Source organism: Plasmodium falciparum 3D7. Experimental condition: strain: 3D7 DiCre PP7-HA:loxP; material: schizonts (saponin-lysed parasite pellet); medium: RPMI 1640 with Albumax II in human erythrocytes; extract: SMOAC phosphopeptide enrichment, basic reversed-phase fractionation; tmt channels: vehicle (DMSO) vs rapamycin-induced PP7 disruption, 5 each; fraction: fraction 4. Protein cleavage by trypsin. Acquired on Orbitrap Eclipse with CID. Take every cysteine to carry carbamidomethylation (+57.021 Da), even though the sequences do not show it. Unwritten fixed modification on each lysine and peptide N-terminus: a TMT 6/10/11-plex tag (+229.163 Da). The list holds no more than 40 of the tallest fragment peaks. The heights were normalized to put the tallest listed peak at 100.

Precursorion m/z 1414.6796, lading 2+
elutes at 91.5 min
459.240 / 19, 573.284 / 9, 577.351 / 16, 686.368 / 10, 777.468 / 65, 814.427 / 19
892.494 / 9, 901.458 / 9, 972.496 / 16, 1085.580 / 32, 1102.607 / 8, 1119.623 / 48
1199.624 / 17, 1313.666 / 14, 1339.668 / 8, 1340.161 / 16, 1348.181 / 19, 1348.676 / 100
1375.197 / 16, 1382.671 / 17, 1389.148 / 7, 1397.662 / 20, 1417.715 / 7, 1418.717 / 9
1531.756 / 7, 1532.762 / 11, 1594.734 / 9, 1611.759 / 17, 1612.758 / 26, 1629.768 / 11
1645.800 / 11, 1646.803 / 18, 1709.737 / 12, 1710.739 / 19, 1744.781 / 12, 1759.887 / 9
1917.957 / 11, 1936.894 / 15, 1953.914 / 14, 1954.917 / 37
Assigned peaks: b2 (459.240), b3 (573.284), y3 (577.351), b4 (686.368), y5 (777.468), b5 (814.427), y6 (892.494), b6 (901.458), b7 (972.496), b8 (1085.580), y8 (1119.623), b9 (1199.624), b10 (1313.666), y11-H3PO4 (1417.715), y11-H3PO4 13C (1418.717), y12-H3PO4 (1531.756), y12-H3PO4 13C (1532.762), b13-H3PO4 (1611.759), b13-H3PO4 13C (1612.758), y13-H3PO4 (1645.800), y13-H3PO4 13C (1646.803), b13 (1709.737), b13 13C (1710.739), b16-H3PO4 (1953.914)
Rank 1: NDNIQSAINNS[Phospho]NDNLDSISNK
Posterior probability: 99%
Modified residues: phosphorylation on S11
Chemical formula: C106[13C]8H189N32[15N]2O47P
Monoisotopic mass: 2827.3391 Da
Precursor error: +2.0 ppm
Cleavages seen: 13 of 20
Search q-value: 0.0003
From protein: Uncharacterized protein (PF3D7_1442400, Q8IL47)
Position in protein: 1867-1887
Organism: Plasmodium falciparum
Order taken from the database: N1-D2, S11-D13, N14-L15, S17-I18, S19-K21